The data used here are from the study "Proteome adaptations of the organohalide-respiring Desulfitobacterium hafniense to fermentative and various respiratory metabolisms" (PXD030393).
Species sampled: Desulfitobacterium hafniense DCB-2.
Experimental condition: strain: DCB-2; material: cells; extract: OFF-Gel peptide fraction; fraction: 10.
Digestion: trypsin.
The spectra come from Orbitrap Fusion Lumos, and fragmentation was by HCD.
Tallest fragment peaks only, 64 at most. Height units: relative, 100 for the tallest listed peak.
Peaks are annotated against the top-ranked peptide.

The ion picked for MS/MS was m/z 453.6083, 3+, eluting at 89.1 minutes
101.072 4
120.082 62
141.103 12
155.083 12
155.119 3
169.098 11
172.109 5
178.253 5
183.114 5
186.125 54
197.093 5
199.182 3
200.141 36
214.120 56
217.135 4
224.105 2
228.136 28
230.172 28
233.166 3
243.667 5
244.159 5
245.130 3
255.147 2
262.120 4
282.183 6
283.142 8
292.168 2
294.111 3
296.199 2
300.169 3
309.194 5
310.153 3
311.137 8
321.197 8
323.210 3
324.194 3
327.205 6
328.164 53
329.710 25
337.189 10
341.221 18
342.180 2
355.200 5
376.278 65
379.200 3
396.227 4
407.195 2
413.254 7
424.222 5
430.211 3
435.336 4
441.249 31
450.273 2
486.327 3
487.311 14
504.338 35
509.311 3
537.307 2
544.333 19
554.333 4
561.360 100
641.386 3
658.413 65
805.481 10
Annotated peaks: 376.278 y1+ +K(tmt) | 504.338 y2+ +Q | 561.360 y3+ +G | 658.413 y4+ +P | 329.710 y4++ | 805.481 y5+ +F | 214.120 b2+ +NV | 328.164 b3+ +N | 441.249 b4+ +L | 554.333 b5+ +I | 486.327 y2-H2O+ | 487.311 y2-NH3+ | 244.159 y2-NH3++ | 544.333 y3-NH3+ | 641.386 y4-NH3+ | 321.197 y4-NH3++ | 197.093 b2-NH3+ | 310.153 b3-H2O+ | 311.137 b3-NH3+ | 424.222 b4-NH3+ | 537.307 b5-NH3+ | 186.125 a2+ | 300.169 a3+ | 413.254 a4+ | 155.083 int PG | 200.141 int NL-CO | 217.135 int FP-CO | 228.136 int NL | 245.130 int FP | 283.142 int PGQ | 327.205 int VNL | 341.221 int NLI | 430.211 int FPGQ | 101.072 imm(Q) | 120.082 imm(F) | 230.172 tag ion
Proposed sequence: NVNLIFPGQK(tmt) 0.99
Formula: C60[13C]4H104N15[15N]O16
Error: +8.1 ppm
Bonds covered: 8 of 9
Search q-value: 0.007
Source protein: Peptidoglycan-binding LysM (Dhaf_2242, B8FSR2)
Residues: 101-110
Precursor neutral mass: 1357.803 Da
Order taken from the database: N1-V2